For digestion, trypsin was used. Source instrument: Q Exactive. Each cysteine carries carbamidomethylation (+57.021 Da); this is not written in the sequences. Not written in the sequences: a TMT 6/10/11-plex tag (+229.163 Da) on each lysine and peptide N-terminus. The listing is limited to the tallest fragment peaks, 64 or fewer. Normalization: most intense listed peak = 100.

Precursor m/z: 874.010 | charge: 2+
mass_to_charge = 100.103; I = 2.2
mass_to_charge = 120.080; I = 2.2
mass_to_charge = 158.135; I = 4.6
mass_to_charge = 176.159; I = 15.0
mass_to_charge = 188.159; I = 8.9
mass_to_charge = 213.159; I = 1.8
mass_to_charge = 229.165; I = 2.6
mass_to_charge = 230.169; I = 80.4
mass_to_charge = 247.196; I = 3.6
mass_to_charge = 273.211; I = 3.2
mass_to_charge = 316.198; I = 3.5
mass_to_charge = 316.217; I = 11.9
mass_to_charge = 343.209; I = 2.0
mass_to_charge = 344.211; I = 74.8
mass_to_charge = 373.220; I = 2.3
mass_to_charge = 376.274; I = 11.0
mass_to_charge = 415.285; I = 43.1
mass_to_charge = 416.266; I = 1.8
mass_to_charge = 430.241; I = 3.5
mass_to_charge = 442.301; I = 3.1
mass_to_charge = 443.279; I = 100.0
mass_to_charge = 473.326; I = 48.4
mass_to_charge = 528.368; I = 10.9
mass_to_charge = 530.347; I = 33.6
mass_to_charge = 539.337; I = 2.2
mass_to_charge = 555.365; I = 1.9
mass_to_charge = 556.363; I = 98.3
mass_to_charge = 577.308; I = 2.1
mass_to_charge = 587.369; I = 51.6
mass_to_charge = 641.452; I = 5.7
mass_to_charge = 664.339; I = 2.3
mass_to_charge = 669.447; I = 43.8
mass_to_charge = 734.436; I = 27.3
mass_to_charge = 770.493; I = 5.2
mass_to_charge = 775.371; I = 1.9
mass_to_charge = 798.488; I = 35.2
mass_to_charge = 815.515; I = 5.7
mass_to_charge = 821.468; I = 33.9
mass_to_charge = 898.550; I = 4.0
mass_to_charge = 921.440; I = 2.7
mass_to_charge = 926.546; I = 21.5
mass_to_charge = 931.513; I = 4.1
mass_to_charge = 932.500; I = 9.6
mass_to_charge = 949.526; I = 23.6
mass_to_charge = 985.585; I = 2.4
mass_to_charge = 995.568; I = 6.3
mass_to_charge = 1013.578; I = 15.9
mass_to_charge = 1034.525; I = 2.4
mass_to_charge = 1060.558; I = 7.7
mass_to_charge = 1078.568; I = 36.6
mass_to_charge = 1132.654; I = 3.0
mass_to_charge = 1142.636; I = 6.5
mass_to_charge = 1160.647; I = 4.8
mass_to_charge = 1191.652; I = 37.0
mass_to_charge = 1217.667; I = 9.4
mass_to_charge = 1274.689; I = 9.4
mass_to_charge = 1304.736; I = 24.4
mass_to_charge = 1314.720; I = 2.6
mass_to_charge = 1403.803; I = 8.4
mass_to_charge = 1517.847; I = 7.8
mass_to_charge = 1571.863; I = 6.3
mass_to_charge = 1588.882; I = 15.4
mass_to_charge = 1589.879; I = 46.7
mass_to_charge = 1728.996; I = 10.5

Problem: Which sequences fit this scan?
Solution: NVIIEQSFGGPK, 0.99

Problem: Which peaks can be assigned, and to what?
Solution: 120.080 is imm. F, 213.159 is VI internal, 230.169 is whole tag, 316.217 is a1, 344.211 is b1, 376.274 is y1, 415.285 is a2, 443.279 is b2, 473.326 is y2, 528.368 is a3, 530.347 is y3, 539.337 is b3-NH3, 556.363 is b3, 587.369 is y4, 641.452 is a4, 669.447 is b4, 734.436 is y5, 770.493 is a5, 798.488 is b5, 821.468 is y6, 898.550 is a6, 926.546 is b6, 931.513 is y7-H2O, 932.500 is y7-NH3, 949.526 is y7, 985.585 is a7, 995.568 is b7-H2O, 1013.578 is b7, 1060.558 is y8-H2O, 1078.568 is y8, 1132.654 is a8, 1142.636 is b8-H2O, 1160.647 is b8, 1191.652 is y9, 1217.667 is b9, 1274.689 is b10, 1304.736 is y10, 1403.803 is y11

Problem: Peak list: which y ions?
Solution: y1, y2, y3, y4, y5, y6, y7, y8, y9, y10 and y11.

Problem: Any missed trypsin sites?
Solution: No missed sites.